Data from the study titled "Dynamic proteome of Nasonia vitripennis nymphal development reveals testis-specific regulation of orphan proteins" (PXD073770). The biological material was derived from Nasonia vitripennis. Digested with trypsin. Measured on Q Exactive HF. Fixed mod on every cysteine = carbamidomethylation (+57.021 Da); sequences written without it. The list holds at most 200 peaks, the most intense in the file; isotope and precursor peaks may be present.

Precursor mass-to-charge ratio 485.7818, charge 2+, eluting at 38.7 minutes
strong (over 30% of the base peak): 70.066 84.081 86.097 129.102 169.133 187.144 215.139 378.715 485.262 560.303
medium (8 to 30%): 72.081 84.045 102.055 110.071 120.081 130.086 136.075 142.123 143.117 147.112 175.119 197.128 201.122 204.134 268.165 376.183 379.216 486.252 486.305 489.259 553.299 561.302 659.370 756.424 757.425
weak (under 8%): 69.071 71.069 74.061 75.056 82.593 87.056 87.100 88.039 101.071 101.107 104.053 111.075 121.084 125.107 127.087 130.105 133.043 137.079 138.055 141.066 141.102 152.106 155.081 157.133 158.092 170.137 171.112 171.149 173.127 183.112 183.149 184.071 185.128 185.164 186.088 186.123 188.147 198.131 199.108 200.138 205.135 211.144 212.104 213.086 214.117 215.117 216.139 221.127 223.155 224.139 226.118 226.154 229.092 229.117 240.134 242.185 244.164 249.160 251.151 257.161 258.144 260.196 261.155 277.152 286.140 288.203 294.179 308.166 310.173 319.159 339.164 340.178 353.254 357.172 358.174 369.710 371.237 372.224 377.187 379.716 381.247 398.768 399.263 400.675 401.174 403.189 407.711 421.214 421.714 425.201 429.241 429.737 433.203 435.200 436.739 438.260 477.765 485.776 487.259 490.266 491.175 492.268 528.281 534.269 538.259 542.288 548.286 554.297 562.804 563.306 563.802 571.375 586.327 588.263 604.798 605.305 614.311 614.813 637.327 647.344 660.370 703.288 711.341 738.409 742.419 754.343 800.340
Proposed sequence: ITPVALGN[+0.9840]GK [almost certain, 99%]
Modified residues: deamidation on N8
Monoisotopic mass: 969.5495 Da
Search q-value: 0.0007
Residues the ladder does not order: A5-L6
Assignments:
70.066	immonium P
71.069	immonium P M+1
72.081	immonium V
74.061	immonium T
84.081	immonium K-NH3
86.097	immonium L/I
87.100	immonium L/I M+1
101.107	immonium K
129.102	y1-H2O
130.086	y1-NH3
130.105	y1-H2O M+1
143.117	int(VA-CO)
147.112	y1
157.133	int(AL-CO)
171.112	int(VA)
185.128	int(AL)
186.123	y2-H2O
187.144	a2
188.147	a2 M+1
197.128	b2-H2O
198.131	b2-H2O M+1
199.108	int(TP)
204.134	y2
205.135	y2 M+1
215.139	b2
216.139	b2 M+1
268.165	int(PVA)
286.140	int(LGN[+0.9840])
294.179	b3-H2O
319.159	y3
358.174	y4-H2O
376.183	y4
377.187	y4 M+1
378.715	y8++
379.216	y8++ M+1
379.716	y8++ M+2
381.247	int(PVAL)
429.241	y9++
553.299	int(PVALGN[+0.9840])
554.297	int(PVALGN[+0.9840]) M+1
560.303	y6
561.302	y6 M+1
659.370	y7
660.370	y7 M+1
756.424	y8
757.425	y8 M+1